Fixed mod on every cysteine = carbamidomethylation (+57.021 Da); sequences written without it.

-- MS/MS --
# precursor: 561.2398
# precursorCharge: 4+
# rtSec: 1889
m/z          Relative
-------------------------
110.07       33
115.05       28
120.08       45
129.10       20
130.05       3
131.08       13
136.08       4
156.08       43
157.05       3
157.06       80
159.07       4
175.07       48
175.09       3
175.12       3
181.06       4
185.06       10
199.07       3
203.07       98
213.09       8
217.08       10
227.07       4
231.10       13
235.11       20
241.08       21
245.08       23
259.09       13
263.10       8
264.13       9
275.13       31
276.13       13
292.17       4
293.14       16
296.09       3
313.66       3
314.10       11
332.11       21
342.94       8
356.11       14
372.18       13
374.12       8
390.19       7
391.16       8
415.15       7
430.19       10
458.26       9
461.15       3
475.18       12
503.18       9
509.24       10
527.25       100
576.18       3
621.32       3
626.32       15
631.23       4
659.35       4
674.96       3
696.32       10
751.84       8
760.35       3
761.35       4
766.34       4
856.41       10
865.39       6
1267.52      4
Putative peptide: SDEEDFQDEYKTEVPHHH
Confidence: 99%
Modifications: none | Formula: C96H132N26O37 | Share of listed intensity explained: 73% | Cleavages seen: 12 of 17 | From protein: Sarcoplasmic reticulum histidine-rich calcium-binding protein (HRC, P23327) | Location: 401-418 | Taxon: Homo sapiens | Neutral mass: 2240.930 Da | Residues whose order the peaks leave open: S1-D2, D8-K11, T12-E13
Peak annotations:
- immonium H, 110.07
- immonium F, 120.08
- immonium Y, 136.08
- y1, 156.08
- a2, 175.07
- b2-H2O, 185.06
- b2, 203.07
- TE-H2O internal, 213.09
- DE-CO internal, 217.08
- DE-H2O internal, 227.07
- TE internal, 231.10
- DF-CO internal, 235.11
- EE-H2O internal, 241.08
- DE internal, 245.08
- EE internal, 259.09
- DF internal, 263.10
- y4++, 264.13
- y2-H2O, 275.13
- FQ internal, 276.13
- YK internal, 292.17
- y2, 293.14
- y5++, 313.66
- b3-H2O, 314.10
- b3, 332.11
- PHH internal, 372.18
- DFQ internal, 391.16
- y3, 430.19
- KTEV internal, 458.26
- b4, 461.15
- y4-H2O, 509.24
- y4, 527.25
- b5, 576.18
- y5, 626.32
- y11++, 696.32
- y12-NH3++, 751.84
- y12++, 760.35
- y7, 856.41

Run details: Material from Homo sapiens was analysed. MS/MS fragmentation: HCD.